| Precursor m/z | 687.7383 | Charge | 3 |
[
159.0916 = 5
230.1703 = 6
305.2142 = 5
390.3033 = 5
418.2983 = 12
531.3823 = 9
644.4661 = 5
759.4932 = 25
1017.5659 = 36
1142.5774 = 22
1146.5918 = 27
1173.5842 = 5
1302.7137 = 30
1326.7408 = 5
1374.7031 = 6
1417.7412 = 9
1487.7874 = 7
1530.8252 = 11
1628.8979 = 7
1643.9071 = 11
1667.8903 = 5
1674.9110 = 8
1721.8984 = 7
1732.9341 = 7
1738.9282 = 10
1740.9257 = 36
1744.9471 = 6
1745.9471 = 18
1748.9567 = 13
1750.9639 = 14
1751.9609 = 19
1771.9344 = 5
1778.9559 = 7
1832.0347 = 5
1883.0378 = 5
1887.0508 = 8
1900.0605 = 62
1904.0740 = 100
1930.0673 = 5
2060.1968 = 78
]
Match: unknown

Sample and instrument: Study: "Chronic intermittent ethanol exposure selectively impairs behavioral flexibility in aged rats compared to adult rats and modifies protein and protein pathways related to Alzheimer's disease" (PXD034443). The material is from Rattus norvegicus. The sample: material: hippocampus; time: young adult (8 weeks old at start); tmt mix: ethanol gavage and water gavage rats; fraction: 24. Digestion was done with trypsin. The spectra were recorded on Q Exactive HF.